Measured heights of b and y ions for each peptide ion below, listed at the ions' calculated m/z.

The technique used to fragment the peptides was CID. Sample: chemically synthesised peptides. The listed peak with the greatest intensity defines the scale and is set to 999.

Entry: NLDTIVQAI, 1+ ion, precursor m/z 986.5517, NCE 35
<peaks>
343.16|20 "b3"
430.27|30 "y4"
444.21|40 "b4"
543.35|30 "y5"
557.29|210 "b5"
644.40|20 "y6"
656.36|420 "b6"
759.42|10 "y7"
784.42|290 "b7"
855.46|999 "b8"
872.51|10 "y8"
</peaks>

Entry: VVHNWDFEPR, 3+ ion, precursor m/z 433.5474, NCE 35
<peaks>
175.12|40 "y1"
199.14|20 "b2"
272.17|659 "y2"
274.64|210 "y4 2+"
318.67|130 "b5 2+"
332.16|30 "y5 2+"
336.20|30 "b3"
376.18|999 "b6 2+"
401.21|310 "y3"
450.25|110 "b4"
514.24|170 "b8 2+"
548.28|589 "y4"
550.75|130 "y8 2+"
600.28|90 "y9 2+"
636.33|50 "b5"
663.31|110 "y5"
751.35|180 "b6"
898.42|30 "b7"
</peaks>

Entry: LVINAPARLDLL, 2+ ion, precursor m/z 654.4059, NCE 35
<peaks>
213.16|100 "b2"
245.19|50 "y2"
326.24|50 "b3"
360.21|20 "y3"
399.25|30 "y7 2+"
418.26|10 "b8 2+"
440.29|50 "b4"
473.30|40 "y4"
474.80|30 "b9 2+"
491.79|20 "y9 2+"
511.32|290 "b5"
532.32|440 "b10 2+"
548.33|480 "y10 2+"
588.86|999 "b11 2+"
597.86|80 "y11 2+"
608.38|40 "b6"
629.40|80 "y5"
679.41|30 "b7"
700.44|20 "y6"
797.49|939 "y7"
835.51|90 "b8"
868.53|200 "y8"
948.60|90 "b9"
982.57|340 "y9"
1063.63|260 "b10"
1095.65|270 "y10"
1176.71|30 "b11"
</peaks>

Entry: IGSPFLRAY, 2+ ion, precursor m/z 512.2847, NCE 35
<peaks>
171.11|73 "b2"
182.08|49 "y1"
253.12|49 "y2"
258.14|195 "b3"
383.72|999 "y6 2+"
409.22|195 "y3"
421.75|73 "b8 2+"
427.23|609 "y7 2+"
522.30|268 "y4"
615.35|49 "b6"
669.37|146 "y5"
766.42|560 "y6"
771.45|73 "b7"
842.49|97 "b8"
853.46|122 "y7"
910.48|97 "y8"
</peaks>

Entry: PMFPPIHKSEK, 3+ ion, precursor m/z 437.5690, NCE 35
<peaks>
147.11|30 "y1"
229.10|170 "b2"
246.14|10 "y4 2+"
314.67|70 "y5 2+"
363.19|40 "y3"
376.17|100 "b3"
410.71|110 "b7 2+"
419.74|210 "y7 2+"
468.27|400 "y8 2+"
473.22|80 "b4"
474.76|30 "b8 2+"
491.28|60 "y4"
518.28|30 "b9 2+"
541.80|999 "y9 2+"
570.27|30 "b5"
582.80|130 "b10 2+"
607.32|220 "y10 2+"
628.34|80 "y5"
683.36|60 "b6"
820.42|20 "b7"
838.48|80 "y7"
935.53|20 "y8"
</peaks>

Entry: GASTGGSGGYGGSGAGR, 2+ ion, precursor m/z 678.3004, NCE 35
<peaks>
232.14|80 "y2"
303.18|50 "y3"
317.15|20 "b4"
360.20|170 "y4"
374.17|50 "b5"
431.19|20 "b6"
447.23|150 "y5"
491.72|30 "y12 2+"
504.25|280 "y6"
518.22|50 "b7"
520.23|90 "y13 2+"
561.27|999 "y7"
570.76|480 "y14 2+"
575.24|40 "b8"
614.27|669 "y15 2+"
632.26|50 "b9"
649.79|40 "y16 2+"
724.34|310 "y8"
781.36|490 "y9"
795.33|170 "b10"
838.38|919 "y10"
852.35|60 "b11"
909.37|30 "b12"
925.41|380 "y11"
982.43|559 "y12"
996.40|70 "b13"
1039.46|629 "y13"
1053.42|20 "b14"
1124.46|100 "b15"
1140.50|70 "y14"
1181.48|30 "b16"
1227.53|20 "y15"
</peaks>

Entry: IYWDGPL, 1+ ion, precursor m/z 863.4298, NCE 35
<peaks>
277.15|170 "b2"
286.18|140 "y3"
401.20|120 "y4"
463.23|190 "b3"
578.26|849 "b4"
587.28|999 "y5"
635.28|989 "b5"
732.34|769 "b6"
750.35|500 "y6"
</peaks>

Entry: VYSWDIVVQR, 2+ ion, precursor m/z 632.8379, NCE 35
<peaks>
263.14|240 "b2"
303.18|170 "y2"
350.17|120 "b3"
402.25|430 "y3"
458.26|20 "y7 2+"
501.31|549 "y4"
536.25|60 "b4"
583.30|170 "y9 2+"
614.40|360 "y5"
651.28|80 "b5"
729.43|440 "y6"
764.36|160 "b6"
863.43|140 "b7"
915.50|220 "y7"
962.50|80 "b8"
1002.54|999 "y8"
1090.56|70 "b9"
1165.60|30 "y9"
</peaks>

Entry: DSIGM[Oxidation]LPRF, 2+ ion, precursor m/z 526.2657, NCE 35
<peaks>
166.09|103 "y1"
203.07|44 "b2"
266.67|44 "y4 2+"
316.15|88 "b3"
322.19|59 "y2"
340.18|15 "y5 2+"
368.69|29 "y6 2+"
373.17|73 "b4"
419.24|485 "y3"
425.24|514 "y7 2+"
443.73|999 "b8 2+"
468.75|44 "y8 2+"
520.21|59 "b5"
532.32|191 "y4"
633.29|220 "b6"
679.36|162 "y5"
730.34|29 "b7"
736.38|661 "y6"
849.47|88 "y7"
886.45|118 "b8"
</peaks>

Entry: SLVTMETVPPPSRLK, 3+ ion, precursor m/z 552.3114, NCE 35
<peaks>
201.12|90 "b2"
300.19|30 "b3"
397.75|90 "y7 2+"
401.24|10 "b4"
447.28|20 "y8 2+"
497.81|20 "y9 2+"
532.28|20 "b5"
562.33|50 "y10 2+"
627.85|50 "y11 2+"
678.37|400 "y12 2+"
697.44|20 "y6"
727.91|999 "y13 2+"
754.91|10 "b14 2+"
794.49|20 "y7"
</peaks>

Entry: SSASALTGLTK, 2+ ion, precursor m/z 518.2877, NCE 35
<peaks>
147.11|20 "y1"
175.07|130 "b2"
246.11|60 "b3"
248.16|230 "y2"
333.14|160 "b4"
352.22|10 "y7 2+"
361.24|110 "y3"
395.74|20 "y8 2+"
404.18|270 "b5"
418.27|549 "y4"
431.26|270 "y9 2+"
474.77|50 "y10 2+"
618.31|210 "b7"
632.40|999 "y6"
675.33|50 "b8"
703.43|529 "y7"
788.41|150 "b9"
790.47|669 "y8"
861.50|569 "y9"
889.46|90 "b10"
</peaks>